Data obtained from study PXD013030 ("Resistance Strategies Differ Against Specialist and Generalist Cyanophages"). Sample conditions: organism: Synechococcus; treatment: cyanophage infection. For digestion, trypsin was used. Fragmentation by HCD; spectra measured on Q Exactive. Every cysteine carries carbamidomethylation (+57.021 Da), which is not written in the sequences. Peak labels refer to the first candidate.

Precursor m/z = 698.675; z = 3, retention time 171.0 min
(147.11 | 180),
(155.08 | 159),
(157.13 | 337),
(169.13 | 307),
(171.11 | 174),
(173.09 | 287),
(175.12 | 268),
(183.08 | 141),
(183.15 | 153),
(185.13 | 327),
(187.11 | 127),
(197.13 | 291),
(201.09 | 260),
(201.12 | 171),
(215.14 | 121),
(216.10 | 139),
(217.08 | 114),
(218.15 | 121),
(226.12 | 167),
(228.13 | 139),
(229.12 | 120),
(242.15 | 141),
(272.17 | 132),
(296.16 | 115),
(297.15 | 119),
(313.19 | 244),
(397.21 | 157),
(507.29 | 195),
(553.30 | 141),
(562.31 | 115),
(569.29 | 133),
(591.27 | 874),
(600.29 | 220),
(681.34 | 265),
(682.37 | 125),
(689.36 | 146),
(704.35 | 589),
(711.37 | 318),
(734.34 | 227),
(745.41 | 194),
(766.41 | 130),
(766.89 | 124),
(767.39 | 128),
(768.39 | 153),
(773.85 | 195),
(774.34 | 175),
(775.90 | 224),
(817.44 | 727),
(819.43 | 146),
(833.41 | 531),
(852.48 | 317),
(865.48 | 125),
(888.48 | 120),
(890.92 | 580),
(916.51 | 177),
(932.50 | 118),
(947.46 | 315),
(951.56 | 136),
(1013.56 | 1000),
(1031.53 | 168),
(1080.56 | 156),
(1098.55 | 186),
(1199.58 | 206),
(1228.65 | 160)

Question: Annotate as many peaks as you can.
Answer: y1 +K (147.11); y2 +A (218.15); y5 +SYT (569.29); y6 +I (682.37); y8 +GI (852.48); y13++ (711.37); y14++ +E (775.90); y15++ +D (833.41); y16++ +D (890.92); y17++ +L (947.46); b2 +EA (201.09); y2-NH3 (201.12); y14-H2O++ (766.89); b2-H2O (183.08); b3-H2O (296.16); a2 (173.09); y14-H2O++ isotope (767.39)

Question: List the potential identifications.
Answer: EALDDEGFEHVGIISYTAK - fairly high, 90%
Looks chimeric with: ALQPIADGVSQPVILGETER, charge 3, m/z 698.38; its peaks: y1 (175.12); b2 (185.13); b3 (313.19); y5 (591.27); y6 (704.35); b8 (766.41); y7 (817.44); b9 (865.48); y8 (916.51); y9 (1013.56); y11 (1228.65)